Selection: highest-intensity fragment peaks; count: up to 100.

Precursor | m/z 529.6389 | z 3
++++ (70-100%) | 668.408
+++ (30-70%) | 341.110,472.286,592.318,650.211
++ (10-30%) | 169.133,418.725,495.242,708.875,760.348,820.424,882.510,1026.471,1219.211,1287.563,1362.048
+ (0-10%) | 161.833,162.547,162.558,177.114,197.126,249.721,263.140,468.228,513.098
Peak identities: [(169.133, "internal VP-CO"), (197.126, "internal VP"), (472.286, "y4"), (592.318, "b6"), (668.408, "y6"), (820.424, "b8"), (882.510, "y8")]
Ranked matches:
  GHAVNLLDVPVPVTR (strong, 90%)
Elemental formula: C71H119N21O20; Precursor error: +0.5 ppm; Intensity explained: 51%; Cleavages seen: 5 of 14; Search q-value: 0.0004; From protein: Dynamin-1-like protein (dnm1l, A0A6P6JER9)

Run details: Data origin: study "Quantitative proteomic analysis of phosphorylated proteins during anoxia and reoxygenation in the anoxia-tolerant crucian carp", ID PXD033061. Taxonomy: Carassius carassius. The study asks how protein phosphorylation in the brain and liver of the anoxia-tolerant crucian carp changes during anoxia and reoxygenation. Fish were kept 5 days in normoxia, 5 days in anoxia, or 5 days in anoxia followed by 1 day of reoxygenation, and phosphopeptides were quantified label-free. This deposit holds only brain runs. Experimental condition: material: brain; extract: phosphopeptides (TiO2 enrichment). Protein cleavage by trypsin. Data were collected on Q Exactive.